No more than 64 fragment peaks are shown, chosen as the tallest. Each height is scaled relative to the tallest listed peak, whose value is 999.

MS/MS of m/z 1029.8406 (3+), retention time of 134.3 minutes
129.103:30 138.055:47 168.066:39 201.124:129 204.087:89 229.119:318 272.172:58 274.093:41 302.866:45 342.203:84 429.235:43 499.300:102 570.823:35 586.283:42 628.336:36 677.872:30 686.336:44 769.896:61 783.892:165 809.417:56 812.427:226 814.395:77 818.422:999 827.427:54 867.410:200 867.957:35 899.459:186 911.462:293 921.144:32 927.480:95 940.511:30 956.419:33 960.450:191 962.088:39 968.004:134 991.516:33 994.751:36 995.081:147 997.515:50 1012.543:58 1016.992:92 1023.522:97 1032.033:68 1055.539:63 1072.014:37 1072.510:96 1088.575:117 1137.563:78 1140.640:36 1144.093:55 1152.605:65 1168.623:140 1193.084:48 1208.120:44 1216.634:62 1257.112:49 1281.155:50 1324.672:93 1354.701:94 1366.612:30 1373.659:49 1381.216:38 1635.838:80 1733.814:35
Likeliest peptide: VELSEQQLQLWPS[+79.9663]DVDKLSPTDNLPR
Probability correct: 99%
Alternatives: none in contention
Elemental formula: C132H212N35O48P | Precursor error: +1.2 ppm | Backbone bonds with an ion: 17 of 25 | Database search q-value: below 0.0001 | Organism: Homo sapiens | Observed mass: 3086.500 Da | Order not shown by the fragments: V1-E2, E5-Q6, P12-D14, P20-D22, N23-L24, P25-R26
Assignments:
  818.422 y15-98^2
  229.119 b2
  911.462 y16-98^2
  812.427 y7
  867.410 y15^2
  960.450 y16^2
  899.459 y8
  1168.623 b10
  968.004 y17-98^2
  201.124 a2
  1088.575 y19-98^2
  499.300 y4
  1072.510 y18-17^2
  927.480 b8
  1354.701 b11
  1324.672 y23-98^2
  1016.992 y17^2
  342.203 b3
  1635.838 y15-98
  1137.563 y19^2
  814.395 b7
  1032.033 y18-98^2
  1152.605 y20-98^2
  1055.539 b9
  1216.634 y21-98^2
  769.896 y14-98^2
  1012.543 y9
  272.172 y2
  1281.155 y22-98^2
  1373.659 y23^2
  1257.112 y21-17^2
  1193.084 y20-17^2
  686.336 b6
  429.235 b4
  1381.216 y24-98^2
  1072.014 y18-18^2
  1140.640 y10
  628.336 y11^2
  570.823 y10^2
  1733.814 y15
  677.872 y12^2

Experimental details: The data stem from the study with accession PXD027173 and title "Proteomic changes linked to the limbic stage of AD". The sample under study is from Homo sapiens. Recorded for this sample: material: brain tissue, entorhinal cortex; clinical group: Alzheimer's disease (Braak stage III-IV); extract: Fe(III)-IMAC phosphopeptide enrichment. Digested with trypsin. Acquisition details: instrument Q Exactive HF, fragmentation HCD.